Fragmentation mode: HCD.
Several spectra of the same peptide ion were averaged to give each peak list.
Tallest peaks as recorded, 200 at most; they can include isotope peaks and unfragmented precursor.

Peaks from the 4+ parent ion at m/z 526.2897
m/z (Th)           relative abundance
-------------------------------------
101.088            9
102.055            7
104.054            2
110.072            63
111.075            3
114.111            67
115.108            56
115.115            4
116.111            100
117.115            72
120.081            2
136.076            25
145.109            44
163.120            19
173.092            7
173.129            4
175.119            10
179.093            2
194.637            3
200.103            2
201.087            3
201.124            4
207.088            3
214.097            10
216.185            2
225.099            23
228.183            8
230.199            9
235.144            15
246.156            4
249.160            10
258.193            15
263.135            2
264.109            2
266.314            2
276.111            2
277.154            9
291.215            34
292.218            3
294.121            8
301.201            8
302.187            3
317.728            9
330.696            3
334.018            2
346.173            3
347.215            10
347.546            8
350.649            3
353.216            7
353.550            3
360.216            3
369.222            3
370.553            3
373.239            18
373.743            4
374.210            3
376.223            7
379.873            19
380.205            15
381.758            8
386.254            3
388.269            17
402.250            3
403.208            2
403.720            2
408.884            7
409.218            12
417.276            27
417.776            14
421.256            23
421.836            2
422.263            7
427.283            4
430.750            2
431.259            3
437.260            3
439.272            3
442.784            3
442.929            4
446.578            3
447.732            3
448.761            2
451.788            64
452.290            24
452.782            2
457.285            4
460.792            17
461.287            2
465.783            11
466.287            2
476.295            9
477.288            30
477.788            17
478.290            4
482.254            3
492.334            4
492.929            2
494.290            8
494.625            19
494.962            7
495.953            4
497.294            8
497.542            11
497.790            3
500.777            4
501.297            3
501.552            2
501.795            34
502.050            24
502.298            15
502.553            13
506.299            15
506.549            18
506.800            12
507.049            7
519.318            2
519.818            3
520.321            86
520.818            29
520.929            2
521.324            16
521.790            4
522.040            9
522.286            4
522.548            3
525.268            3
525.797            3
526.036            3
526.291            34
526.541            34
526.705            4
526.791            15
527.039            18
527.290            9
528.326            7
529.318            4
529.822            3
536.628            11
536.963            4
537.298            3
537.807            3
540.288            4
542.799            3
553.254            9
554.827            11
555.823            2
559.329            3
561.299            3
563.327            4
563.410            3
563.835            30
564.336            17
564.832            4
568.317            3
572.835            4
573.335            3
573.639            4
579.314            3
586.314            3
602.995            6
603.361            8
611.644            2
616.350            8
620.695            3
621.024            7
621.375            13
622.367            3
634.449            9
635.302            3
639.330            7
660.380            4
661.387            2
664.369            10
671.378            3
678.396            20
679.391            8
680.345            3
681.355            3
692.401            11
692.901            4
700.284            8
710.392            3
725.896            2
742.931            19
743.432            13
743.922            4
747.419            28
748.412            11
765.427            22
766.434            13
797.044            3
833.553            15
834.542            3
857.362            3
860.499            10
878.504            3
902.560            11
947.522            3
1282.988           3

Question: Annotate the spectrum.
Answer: 291.215 y1 | 563.410 y2 | 634.449 y3 | 317.728 y3^2+ | 381.758 y4^2+ | 833.553 y5 | 417.276 y5^2+ | 500.777 y6^2+ | 379.873 y7^3+ | 408.884 y8^3+ | 446.578 y9^3+ | 561.299 y13^3+ | 258.193 b1 | 421.256 b2 | 520.321 b3 | 621.375 b4 | 678.396 b5 | 765.427 b6 | 878.504 b7 | 635.302 b10^2+ | 373.239 y4-NH3^2+ | 902.560 y6-H3PO4 | 451.788 y6-H3PO4^2+ | 563.835 y8-H3PO4^2+ | 692.401 y11-H3PO4^2+ | 742.931 y12-H3PO4^2+ | 603.361 b4-H2O | 660.380 b5-H2O | 747.419 b6-H2O | 860.499 b7-H2O | 947.522 b8-H2O | 542.799 b9-H2O^2+ | 586.314 b10-H3PO4^2+ | 230.199 a1 | 492.334 a3 | 501.795 precursor-H3PO4^4+ | 521.790 precursor-H2O^4+ | 522.040 precursor-NH3^4+ | 526.291 precursor^4+ | 173.129 VT-CO internal | 200.103 AQ internal | 201.124 VT internal | 207.088 SH-H2O internal | 225.099 SH internal | 235.144 YV-CO internal | 263.135 YV internal | 110.072 immonium H | 136.076 immonium Y | 145.109 whole tag | 114.111 tag reporter | 115.108 tag reporter | 115.115 tag reporter | 116.111 tag reporter | 117.115 tag reporter | 111.075 immonium H iso1 | 292.218 y1 iso1 | 373.743 y4-NH3^2+ iso1 | 380.205 y7^3+ iso1 | 417.776 y5^2+ iso1 | 422.263 b2 iso1 | 452.290 y6-H3PO4^2+ iso1 | 502.050 precursor-H3PO4^4+ iso1 | 502.298 precursor-H3PO4^4+ iso2 | 502.553 precursor-H3PO4^4+ iso3 | 521.324 b3 iso1 | 522.286 precursor-NH3^4+ iso1 | 526.541 precursor^4+ iso1 | 526.791 precursor^4+ iso2 | 527.039 precursor^4+ iso3 | 564.336 y8-H3PO4^2+ iso1 | 564.832 y8-H3PO4^2+ iso2 | 661.387 b5-H2O iso1 | 679.391 b5 iso1 | 692.901 y11-H3PO4^2+ iso1 | 743.432 y12-H3PO4^2+ iso1 | 743.922 y12-H3PO4^2+ iso2 | 748.412 b6-H2O iso1 | 766.434 b6 iso1

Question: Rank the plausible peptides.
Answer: [iTRAQ4plex]-IYVTGSLSHS[Phospho]AQAK[iTRAQ4plex]K[iTRAQ4plex]
Chance of being right: 0.85
Also possible: [iTRAQ4plex]-IYVTGSLS[Phospho]HSAQAK[iTRAQ4plex]K[iTRAQ4plex] (confidence 0.10)
Same sequence; the site is what is uncertain.

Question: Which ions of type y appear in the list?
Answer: y1, y2, y3, y4, y5, y6, y7, y8, y9 and y13.

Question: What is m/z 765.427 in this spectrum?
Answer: m/z 765.427 corresponds to b6, i.e. the first 6 residues (IYVTGS), charge 1+.

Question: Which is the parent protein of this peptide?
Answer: Vitronectin (Vtn, P29788), residues 353 to 367.

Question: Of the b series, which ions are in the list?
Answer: b1, b2, b3, b4, b5, b6, b7 and b10.